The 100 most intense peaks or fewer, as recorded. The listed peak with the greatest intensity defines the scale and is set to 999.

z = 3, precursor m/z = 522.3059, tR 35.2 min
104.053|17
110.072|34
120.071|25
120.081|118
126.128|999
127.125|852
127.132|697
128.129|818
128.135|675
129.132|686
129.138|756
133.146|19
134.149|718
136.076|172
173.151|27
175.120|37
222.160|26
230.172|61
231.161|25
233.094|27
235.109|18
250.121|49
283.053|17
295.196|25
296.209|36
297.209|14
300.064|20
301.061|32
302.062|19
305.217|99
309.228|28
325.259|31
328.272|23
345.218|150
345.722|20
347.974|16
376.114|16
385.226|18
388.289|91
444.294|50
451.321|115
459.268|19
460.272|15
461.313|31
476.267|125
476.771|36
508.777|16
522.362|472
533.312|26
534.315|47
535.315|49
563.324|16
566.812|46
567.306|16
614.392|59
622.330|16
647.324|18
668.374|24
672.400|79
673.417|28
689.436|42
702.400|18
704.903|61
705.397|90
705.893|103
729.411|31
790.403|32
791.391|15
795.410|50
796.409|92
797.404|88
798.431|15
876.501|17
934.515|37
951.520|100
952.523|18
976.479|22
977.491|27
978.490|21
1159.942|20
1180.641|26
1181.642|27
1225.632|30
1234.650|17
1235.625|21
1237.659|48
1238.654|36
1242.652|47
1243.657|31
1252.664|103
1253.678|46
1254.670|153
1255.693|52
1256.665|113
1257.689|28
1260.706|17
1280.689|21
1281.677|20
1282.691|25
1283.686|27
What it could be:
* [+304.2071]-RLDFDYK[+304.2071] 95%
Modifications: a TMTpro tag on the N-terminus and a TMTpro tag on K7 | Monoisotopic mass: 1563.8906 Da | Mass error: +3.3 ppm | Explained intensity: 71% | Measured neutral mass: 1563.896 Da | Order not fixed by the main ion series: L2-D3
Peak assignments: [(451.321, "y1+"), (614.392, "y2+"), (729.411, "y3+"), (461.313, "b1+"), (231.161, "b1++"), (689.436, "b3+"), (345.218, "b3++"), (951.520, "b5+"), (476.267, "b5++"), (672.400, "b3-NH3+"), (934.515, "b5-NH3+"), (120.081, "imm. F"), (136.076, "imm. Y"), (305.217, "intact tag"), (126.128, "reporter ion"), (127.125, "reporter ion"), (127.132, "reporter ion"), (128.129, "reporter ion"), (128.135, "reporter ion"), (129.132, "reporter ion"), (129.138, "reporter ion"), (133.146, "reporter ion"), (134.149, "reporter ion"), (345.722, "b3++ iso1"), (476.771, "b5++ iso1"), (952.523, "b5+ iso1")]

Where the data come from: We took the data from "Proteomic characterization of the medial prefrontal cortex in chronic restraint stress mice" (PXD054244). Derived from Mus musculus. Sample details: material: medial prefrontal cortex. Protease used: trypsin. The mass spectrometer was Orbitrap Fusion Lumos.